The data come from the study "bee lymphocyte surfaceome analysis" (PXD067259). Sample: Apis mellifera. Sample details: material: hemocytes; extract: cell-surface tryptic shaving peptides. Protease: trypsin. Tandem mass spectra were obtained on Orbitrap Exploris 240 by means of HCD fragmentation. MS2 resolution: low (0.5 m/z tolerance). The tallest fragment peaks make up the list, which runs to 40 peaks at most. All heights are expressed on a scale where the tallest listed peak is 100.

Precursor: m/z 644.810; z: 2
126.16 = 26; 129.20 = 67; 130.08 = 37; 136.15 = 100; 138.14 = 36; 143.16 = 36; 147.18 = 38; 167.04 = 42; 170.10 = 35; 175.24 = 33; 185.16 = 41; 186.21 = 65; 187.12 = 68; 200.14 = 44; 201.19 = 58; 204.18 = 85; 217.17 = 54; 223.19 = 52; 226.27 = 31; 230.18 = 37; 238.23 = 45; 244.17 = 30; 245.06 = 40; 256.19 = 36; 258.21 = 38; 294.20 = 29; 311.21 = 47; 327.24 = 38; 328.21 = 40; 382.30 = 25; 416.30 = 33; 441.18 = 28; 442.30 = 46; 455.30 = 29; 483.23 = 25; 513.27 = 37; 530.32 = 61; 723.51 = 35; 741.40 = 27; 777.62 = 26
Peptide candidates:
- QAQATTSAPSAANA (high, 85%)
PTMs: none
Explained intensity: 25%
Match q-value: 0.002
From protein: 60S ribosomal protein L3 (LOC552445, A0A7M7TG21)
Residues: 402-415
Organism: Apis mellifera
Precursor neutral mass: 1287.605 Da
Cleavage: one end was not made by the enzyme
Residues whose order the peaks leave open: Q1-A2, A4-A8, P9-A12, N13-A14
Assignments:
126.16 = 26 n/a; 129.20 = 67 n/a; 130.08 = 37 n/a; 136.15 = 100 n/a; 138.14 = 36 n/a; 143.16 = 36 n/a; 147.18 = 38 n/a; 167.04 = 42 n/a; 170.10 = 35 n/a; 175.24 = 33 n/a; 185.16 = 41 n/a; 186.21 = 65 y2-H2O; 187.12 = 68 n/a; 200.14 = 44 b2; 201.19 = 58 n/a; 204.18 = 85 y2; 217.17 = 54 n/a; 223.19 = 52 n/a; 226.27 = 31 n/a; 230.18 = 37 n/a; 238.23 = 45 n/a; 244.17 = 30 n/a; 245.06 = 40 n/a; 256.19 = 36 n/a; 258.21 = 38 n/a; 294.20 = 29 n/a; 311.21 = 47 b3-NH3; 327.24 = 38 n/a; 328.21 = 40 b3; 382.30 = 25 b4-NH3; 416.30 = 33 n/a; 441.18 = 28 n/a; 442.30 = 46 n/a; 455.30 = 29 n/a; 483.23 = 25 b5-NH3; 513.27 = 37 n/a; 530.32 = 61 y6; 723.51 = 35 n/a; 741.40 = 27 b8-H2O; 777.62 = 26 n/a